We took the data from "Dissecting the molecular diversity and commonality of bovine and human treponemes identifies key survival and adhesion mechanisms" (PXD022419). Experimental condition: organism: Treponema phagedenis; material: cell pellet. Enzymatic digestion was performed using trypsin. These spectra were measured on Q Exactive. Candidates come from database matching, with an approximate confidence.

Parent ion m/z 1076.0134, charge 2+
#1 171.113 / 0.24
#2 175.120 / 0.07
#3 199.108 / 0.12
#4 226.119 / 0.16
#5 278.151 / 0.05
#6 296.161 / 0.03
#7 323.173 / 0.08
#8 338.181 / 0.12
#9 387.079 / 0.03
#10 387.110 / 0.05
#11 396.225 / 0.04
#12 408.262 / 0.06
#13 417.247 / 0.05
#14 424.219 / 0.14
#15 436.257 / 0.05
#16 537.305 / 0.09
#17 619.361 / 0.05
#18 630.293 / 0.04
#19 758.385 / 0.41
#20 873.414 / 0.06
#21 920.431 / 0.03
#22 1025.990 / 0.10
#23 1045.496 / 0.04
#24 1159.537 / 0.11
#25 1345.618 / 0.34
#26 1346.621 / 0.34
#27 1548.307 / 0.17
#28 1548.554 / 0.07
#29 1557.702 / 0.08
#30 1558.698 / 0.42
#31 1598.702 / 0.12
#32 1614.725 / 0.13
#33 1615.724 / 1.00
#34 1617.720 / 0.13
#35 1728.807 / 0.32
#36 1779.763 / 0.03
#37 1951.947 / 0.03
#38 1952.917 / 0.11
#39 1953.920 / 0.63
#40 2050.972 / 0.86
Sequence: TPPQIGPDWNTADKYEYR
Conf.: 99%
PTMs: none
Formula: C97H139N25O31
Precursor error: +2.5 ppm
Share of listed intensity explained: 38%
Bonds covered: 13 of 17
Precursor neutral mass: 2150.012 Da
Annotation: y1 (175.120), y2 (338.181), y4 (630.293), y5 (758.385), y6 (873.414), y8 (1045.496), y9 (1159.537), y10 (1345.618), y12 (1557.702), y13 (1614.725), y16 (1952.917), b2 (199.108), b3 (296.161), b4 (424.219), b5 (537.305), b3-H2O (278.151), a2 (171.113), a4 (396.225), PPQ internal (323.173), PPQI internal (436.257), y10 M+1 (1346.621)